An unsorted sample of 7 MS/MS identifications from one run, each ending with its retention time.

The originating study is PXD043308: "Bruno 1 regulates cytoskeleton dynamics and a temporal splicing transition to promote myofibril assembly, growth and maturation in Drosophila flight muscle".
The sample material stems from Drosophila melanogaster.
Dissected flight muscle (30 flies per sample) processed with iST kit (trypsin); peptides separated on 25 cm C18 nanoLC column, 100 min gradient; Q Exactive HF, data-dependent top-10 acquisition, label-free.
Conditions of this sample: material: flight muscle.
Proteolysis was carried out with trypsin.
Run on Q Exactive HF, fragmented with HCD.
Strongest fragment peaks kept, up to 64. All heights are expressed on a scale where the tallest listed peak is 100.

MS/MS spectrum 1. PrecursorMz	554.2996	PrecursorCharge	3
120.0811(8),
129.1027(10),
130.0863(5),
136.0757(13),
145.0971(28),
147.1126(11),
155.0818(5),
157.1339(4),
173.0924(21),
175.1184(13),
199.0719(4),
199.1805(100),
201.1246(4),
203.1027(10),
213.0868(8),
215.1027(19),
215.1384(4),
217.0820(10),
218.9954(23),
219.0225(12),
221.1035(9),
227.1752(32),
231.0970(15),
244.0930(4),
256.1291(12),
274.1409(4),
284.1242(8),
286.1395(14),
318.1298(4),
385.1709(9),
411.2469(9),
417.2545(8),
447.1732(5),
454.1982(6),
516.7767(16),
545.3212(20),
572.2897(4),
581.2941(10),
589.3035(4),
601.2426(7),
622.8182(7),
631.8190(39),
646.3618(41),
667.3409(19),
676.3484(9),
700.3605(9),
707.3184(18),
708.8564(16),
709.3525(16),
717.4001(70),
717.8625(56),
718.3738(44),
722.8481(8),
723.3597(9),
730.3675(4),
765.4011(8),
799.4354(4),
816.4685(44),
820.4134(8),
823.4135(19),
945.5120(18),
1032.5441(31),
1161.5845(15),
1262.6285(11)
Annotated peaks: y1 147.11, y3 417.25, y4 545.32, y5 646.36, y6 717.40, y7 816.47, y8 945.51, y9 1032.54, y9^2 516.78, y10 1161.58, y10^2 581.29, y11 1262.63, y11^2 631.82, y12^2 667.34, y13^2 717.86, b2 227.18, y1-H2O 129.10, y1-NH3 130.09, y7-NH3 799.44, y10-H2O^2 572.29, y11-H2O^2 622.82, y13-H2O^2 708.86, y13-NH3^2 709.35, y14-H2O^2 765.40, a2 199.18, int. TA-CO 145.10, int. TA-H2O 155.08, int. TA 173.09, int. ES-H2O 199.07, int. TE-CO 203.10, int. TE-H2O 213.09, int. LT 215.14, int. ES 217.08, int. TE 231.10, int. TAT-H2O 256.13, int. TAT 274.14, int. TES 318.13, int. TESE 447.17
Top candidate: LLTATESEVATQNRK
Posterior probability: 99%
Retention time: 37.3 min

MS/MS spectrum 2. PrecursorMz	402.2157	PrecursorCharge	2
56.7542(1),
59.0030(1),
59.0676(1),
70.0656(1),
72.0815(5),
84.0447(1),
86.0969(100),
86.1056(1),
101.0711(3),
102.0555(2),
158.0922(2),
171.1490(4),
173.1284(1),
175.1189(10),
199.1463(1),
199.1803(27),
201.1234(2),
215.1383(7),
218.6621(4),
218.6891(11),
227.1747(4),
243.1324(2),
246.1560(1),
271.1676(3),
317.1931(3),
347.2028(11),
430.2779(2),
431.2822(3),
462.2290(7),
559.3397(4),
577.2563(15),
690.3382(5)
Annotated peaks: y1 175.12, y2 246.16, y3 347.20, y4 462.23, y5 577.26, y6 690.34, b2 227.17, y1-NH3 158.09, a2 199.18, Imm-L/I 86.10
Top candidate: LLDDTAR
Posterior probability: 99%
Retention time: 30.3 min

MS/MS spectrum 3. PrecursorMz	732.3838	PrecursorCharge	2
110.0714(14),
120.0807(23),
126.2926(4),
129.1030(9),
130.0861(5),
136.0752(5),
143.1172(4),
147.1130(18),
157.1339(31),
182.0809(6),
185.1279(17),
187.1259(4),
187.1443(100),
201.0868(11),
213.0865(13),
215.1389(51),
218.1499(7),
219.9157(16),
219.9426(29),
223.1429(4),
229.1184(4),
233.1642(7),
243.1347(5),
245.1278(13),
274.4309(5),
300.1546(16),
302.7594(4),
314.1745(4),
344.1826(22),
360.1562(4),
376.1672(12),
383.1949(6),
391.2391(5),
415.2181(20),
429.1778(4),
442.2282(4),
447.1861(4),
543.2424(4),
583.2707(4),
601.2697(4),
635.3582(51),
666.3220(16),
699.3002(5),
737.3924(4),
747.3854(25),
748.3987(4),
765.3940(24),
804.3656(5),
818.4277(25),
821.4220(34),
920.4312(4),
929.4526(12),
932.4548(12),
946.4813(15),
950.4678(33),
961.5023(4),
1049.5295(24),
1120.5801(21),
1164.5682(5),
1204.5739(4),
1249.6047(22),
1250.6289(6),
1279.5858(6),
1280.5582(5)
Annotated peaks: y1 147.11, y3 391.24, y5 635.36, y7 821.42, y8 950.47, y9 1049.53, y10 1120.58, y11 1249.60, b2 215.14, b3 344.18, b4 415.22, b11 1204.57, y1-H2O 129.10, y1-NH3 130.09, y6-NH3 747.39, y8-H2O 932.45, a2 187.14, int. EA 201.09, int. VE 229.12, int. LE 243.13, int. PF 245.13, int. PFM 376.17, Imm-F 120.08
Top candidate: TLEAVEGEPFMLK
Posterior probability: 90%
Probable second peptide in the scan: ALDSMQASLEAEAK, 2+, precursor 732.36. Ions: b2 185.13, y2 218.15, b3 300.15, y8 818.43, y9 946.48, y12 1279.59
Retention time: 60.3 min

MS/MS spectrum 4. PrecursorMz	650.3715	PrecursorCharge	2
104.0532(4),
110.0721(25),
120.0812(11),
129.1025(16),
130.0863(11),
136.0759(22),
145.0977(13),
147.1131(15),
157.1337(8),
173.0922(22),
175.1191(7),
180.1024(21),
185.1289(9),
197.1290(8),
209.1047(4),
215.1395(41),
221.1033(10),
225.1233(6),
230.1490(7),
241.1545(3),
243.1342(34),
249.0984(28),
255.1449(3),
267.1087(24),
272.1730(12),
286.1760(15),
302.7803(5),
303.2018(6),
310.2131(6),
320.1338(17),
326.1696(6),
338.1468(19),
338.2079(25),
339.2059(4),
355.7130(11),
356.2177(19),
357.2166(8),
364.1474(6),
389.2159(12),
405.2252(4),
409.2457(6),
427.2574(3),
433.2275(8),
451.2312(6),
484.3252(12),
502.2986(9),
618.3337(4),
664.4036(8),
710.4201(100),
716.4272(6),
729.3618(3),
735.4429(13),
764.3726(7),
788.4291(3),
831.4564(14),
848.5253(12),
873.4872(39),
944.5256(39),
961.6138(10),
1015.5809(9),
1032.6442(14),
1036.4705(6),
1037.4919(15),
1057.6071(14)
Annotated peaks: y1 175.12, y2 272.17, y4 484.33, y6 710.42, y6^2 355.71, y7 873.49, y8 944.53, y9 1057.61, b2 243.13, b3 356.22, b4 427.26, y2-NH3 255.14, b2-H2O 225.12, b3-H2O 338.21, b4-H2O 409.25, a2 215.14, int. LA-CO 157.13, int. LA 185.13, int. VIP 310.21, int. PEV 326.17, Imm-Y 136.08
Top candidate: ELLAYPEVIPR
Posterior probability: 99%
Probable second peptide in the scan: TALAIDTIINQK, 2+, precursor 650.88. Ions: y1 147.11, b2 173.09, b3 286.18, b4 357.22, y3 389.22, y4 502.30, y6 716.43, y7 831.46, y9 1015.58
Retention time: 60.2 min

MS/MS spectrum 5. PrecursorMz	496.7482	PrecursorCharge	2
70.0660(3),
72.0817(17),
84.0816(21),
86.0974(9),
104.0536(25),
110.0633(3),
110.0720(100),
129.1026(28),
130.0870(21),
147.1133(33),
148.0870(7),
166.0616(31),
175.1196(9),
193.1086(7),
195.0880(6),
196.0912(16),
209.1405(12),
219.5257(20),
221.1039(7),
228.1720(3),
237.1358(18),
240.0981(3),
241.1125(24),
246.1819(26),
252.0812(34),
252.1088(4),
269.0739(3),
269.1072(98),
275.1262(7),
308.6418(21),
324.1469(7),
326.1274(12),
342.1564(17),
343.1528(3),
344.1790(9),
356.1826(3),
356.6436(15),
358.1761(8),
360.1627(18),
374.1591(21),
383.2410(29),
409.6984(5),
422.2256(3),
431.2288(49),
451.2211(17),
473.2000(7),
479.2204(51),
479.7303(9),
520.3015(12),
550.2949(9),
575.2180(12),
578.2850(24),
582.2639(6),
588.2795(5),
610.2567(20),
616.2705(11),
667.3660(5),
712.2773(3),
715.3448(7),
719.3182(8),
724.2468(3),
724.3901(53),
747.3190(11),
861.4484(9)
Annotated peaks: y1 147.11, y2 246.18, y3 383.24, y4 520.30, y5 667.37, y6 724.39, y7 861.45, y7^2 431.23, b2 269.11, b3 326.13, b4 473.20, b5 610.26, b6 747.32, b6^2 374.16, y1-H2O 129.10, y1-NH3 130.09, y2-H2O 228.17, a2 241.11, a5 582.26, a6 719.32, int. HG 195.09, int. HV-CO 209.14, int. HV 237.14, int. HH 275.13, int. HGF 342.16, Imm-V 72.08, Imm-K-NH3 84.08, Imm-M 104.05, Imm-H 110.07
Top candidate: MHGFHHVK
Posterior probability: 99%
Retention time: 19.3 min

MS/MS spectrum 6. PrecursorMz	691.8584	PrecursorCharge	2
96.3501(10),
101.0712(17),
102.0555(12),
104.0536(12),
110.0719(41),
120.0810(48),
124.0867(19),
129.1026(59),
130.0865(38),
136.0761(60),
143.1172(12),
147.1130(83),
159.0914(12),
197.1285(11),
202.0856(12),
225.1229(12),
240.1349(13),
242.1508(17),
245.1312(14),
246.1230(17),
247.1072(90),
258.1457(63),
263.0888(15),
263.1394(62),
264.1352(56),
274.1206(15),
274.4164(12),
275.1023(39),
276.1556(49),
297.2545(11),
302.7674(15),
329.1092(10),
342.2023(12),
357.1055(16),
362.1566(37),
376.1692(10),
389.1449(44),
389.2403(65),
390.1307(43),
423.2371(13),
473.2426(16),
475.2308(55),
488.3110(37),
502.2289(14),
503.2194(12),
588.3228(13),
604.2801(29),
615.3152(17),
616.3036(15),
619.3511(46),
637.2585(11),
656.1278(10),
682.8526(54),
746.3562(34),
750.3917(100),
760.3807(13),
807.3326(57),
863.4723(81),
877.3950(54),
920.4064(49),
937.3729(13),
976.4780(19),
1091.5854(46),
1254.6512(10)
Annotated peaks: y1 147.11, y2 276.16, y3 389.24, y4 488.31, y5 619.35, y6 750.39, y7 863.47, y9 1091.59, y10 1254.65, y1-H2O 129.10, y1-NH3 130.09, y2-H2O 258.15, y7-H2O^2 423.24, b2-H2O 274.12, b2-NH3 275.10, b3-H2O 389.14, b3-NH3 390.13, b4-H2O 502.23, b4-NH3 503.22, b5-H2O 615.32, b5-NH3 616.30, b6-H2O 746.36, b7-H2O 877.40, a1 101.07, a2 264.14, prec-H2O^2 682.85, int. IM 245.13, int. MM 263.09, int. DLI 342.20, int. MMV 362.16, int. DLIM 473.24, Imm-E 102.06, Imm-M 104.05, Imm-Y 136.08
Top candidate: QYDLIMMVLEK
Posterior probability: 99%
Retention time: 76.2 min

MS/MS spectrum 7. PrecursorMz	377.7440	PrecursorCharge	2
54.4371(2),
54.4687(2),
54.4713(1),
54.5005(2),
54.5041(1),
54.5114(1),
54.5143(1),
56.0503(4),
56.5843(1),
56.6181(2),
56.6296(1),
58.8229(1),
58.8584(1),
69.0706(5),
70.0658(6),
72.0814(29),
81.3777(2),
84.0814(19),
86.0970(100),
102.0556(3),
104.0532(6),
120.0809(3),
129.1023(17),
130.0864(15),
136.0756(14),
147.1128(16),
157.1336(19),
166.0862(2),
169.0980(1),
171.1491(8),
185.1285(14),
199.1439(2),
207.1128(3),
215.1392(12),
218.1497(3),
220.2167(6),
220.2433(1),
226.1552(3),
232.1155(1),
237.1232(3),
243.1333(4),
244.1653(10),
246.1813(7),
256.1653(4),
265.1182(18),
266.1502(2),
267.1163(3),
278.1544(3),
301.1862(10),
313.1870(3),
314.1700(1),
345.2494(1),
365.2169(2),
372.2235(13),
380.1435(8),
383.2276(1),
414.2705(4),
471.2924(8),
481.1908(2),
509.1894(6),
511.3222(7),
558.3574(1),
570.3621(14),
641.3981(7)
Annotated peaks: y1 147.11, y2 244.17, y3 301.19, y4 372.22, y5 471.29, y6 570.36, y7 641.40, b2 185.13, b6 511.32, y1-H2O 129.10, y1-NH3 130.09, y2-H2O 226.16, a2 157.13, int. VV-CO 171.15, int. VV 199.14, Imm-P 70.07, Imm-V 72.08, Imm-K-NH3 84.08, Imm-L/I 86.10
Top candidate: IAVVAGPK
Posterior probability: 99%
Retention time: 32.7 min